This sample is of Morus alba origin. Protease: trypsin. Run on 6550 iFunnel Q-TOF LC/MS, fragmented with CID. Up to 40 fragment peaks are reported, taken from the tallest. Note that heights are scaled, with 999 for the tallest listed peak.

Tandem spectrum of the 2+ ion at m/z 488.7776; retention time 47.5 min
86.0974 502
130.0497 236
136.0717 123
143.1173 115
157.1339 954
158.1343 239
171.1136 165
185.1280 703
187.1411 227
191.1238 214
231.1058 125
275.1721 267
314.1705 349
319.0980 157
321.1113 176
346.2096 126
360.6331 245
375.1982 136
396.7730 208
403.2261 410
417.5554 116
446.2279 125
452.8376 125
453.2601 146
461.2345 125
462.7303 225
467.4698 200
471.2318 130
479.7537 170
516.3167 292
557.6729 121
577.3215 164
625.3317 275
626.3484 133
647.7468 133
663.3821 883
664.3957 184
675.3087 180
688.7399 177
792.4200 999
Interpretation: ALEFIGAGAK
Probability correct: 95%
Modified residues: none
Molecular formula: C45H73N11O13
Theoretical neutral mass: 975.5389 Da
Error: +1.8 ppm
Intensity explained: 57%
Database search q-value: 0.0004
Measured neutral mass: 975.541 Da
Order not shown by the fragments: G8-K10
Assignments: y8 at 792.4200, a2 at 157.1339, y7 at 663.3821, b2 at 185.1280, imm(L/I) at 86.0974, y5 at 403.2261, b3 at 314.1705, y6 at 516.3167, y3 at 275.1721, int. IG at 171.1136, y9++ at 453.2601, y4 at 346.2096, b4 at 461.2345, int. IG-CO at 143.1173